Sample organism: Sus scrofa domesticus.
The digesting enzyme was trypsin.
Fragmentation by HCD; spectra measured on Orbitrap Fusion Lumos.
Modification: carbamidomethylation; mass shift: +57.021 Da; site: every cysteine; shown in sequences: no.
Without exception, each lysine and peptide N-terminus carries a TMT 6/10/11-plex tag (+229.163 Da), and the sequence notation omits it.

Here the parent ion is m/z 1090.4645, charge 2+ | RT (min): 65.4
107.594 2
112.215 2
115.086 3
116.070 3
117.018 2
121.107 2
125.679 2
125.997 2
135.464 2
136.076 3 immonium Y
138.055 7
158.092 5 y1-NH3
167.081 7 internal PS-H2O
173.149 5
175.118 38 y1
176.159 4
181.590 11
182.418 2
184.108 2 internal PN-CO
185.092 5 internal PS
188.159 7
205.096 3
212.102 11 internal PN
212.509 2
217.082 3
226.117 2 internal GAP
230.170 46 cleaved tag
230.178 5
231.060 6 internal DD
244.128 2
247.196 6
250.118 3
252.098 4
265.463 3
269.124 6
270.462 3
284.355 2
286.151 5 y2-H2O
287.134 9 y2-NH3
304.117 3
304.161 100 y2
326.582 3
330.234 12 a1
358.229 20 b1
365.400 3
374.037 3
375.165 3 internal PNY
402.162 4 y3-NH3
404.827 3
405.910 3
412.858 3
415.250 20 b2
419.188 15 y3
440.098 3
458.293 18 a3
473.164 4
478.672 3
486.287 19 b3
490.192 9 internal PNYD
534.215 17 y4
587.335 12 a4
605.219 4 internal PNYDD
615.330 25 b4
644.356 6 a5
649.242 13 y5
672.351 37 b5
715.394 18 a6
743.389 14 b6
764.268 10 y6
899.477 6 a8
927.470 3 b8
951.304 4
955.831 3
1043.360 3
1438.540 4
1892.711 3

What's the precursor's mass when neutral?
Multiplying (m/z − 1.00728) by 2 gives a neutral mass of 2178.914 Da.

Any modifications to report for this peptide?
Modifications to report: none.

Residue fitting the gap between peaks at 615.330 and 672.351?
The step is 57.021; glycine (G) has residue mass 57.021 and matches it.

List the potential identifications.
  QGAEGAPSPNYDDDDDER [99%]

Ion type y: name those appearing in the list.
y1, y2, y3, y4, y5 and y6.

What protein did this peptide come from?
E3 ubiquitin-protein ligase CBL (CBL, A0A0B8RW12), residues 444 to 461.

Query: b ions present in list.
b1, b2, b3, b4, b5, b6 and b8.

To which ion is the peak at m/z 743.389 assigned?
m/z 743.389 is assigned as b6, that is, the first 6 residues (QGAEGA), charge 1+.